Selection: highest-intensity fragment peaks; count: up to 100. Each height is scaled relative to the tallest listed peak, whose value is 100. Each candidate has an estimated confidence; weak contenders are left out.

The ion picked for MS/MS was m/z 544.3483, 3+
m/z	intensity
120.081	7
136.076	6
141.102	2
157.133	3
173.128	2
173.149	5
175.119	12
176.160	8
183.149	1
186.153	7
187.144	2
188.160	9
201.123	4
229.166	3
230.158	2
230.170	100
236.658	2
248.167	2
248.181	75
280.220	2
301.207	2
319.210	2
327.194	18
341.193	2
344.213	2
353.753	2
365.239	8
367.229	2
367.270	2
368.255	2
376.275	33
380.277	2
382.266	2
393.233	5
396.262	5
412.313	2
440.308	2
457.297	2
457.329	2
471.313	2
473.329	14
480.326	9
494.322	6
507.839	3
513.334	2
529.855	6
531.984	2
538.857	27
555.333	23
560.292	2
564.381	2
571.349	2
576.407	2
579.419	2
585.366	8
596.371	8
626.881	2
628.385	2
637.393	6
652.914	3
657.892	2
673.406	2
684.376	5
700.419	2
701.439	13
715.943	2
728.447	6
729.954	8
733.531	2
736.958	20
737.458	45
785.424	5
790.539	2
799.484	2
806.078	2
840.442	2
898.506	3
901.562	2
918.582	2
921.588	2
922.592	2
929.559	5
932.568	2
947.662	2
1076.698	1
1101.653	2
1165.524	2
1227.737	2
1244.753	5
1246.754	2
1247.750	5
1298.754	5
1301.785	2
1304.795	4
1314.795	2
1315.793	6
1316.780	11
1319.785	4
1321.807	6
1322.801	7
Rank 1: (tmt)-PLDETLK(tmt)K(tmt)
Est. probability: 0.99
PTMs: a TMT 6/10/11-plex tag on the N-terminus, a TMT 6/10/11-plex tag on K7 and a TMT 6/10/11-plex tag on K8 | Chemical formula: C66[13C]12H134N13[15N]3O20 | Mass error: -2.6 ppm | Share of listed intensity explained: 33% | Source protein: Annexin A1 (ANXA1, P04083) | Protein positions: 91-98 | Order not shown by the fragments: none
Peak labels: cleaved tag at 230.170 | y1 at 376.275 | y5^2 at 538.857 | b3 at 555.333 | y6^2 at 596.371 | y5-H2O^2 at 529.855 | b5 at 785.424 | b4 at 684.376 | b6 at 898.506 | y7^2 at 652.914 | y2^2 at 367.270 | y2 at 733.531 | a2 at 412.313 | b2 at 440.308 | b7^2 at 628.385 | y4 at 947.662 | y5 at 1076.698

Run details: The sample analysed here came from Homo sapiens. Recorded for this sample: material: lung tissue; clinical group: never-smoker lung adenocarcinoma without EGFR or ALK alteration; extract: tryptic peptides, high-pH reversed-phase fraction, global proteome; fraction: 6. Protein digestion was performed with trypsin. Fragmentation was carried out by HCD, with Q Exactive as the instrument.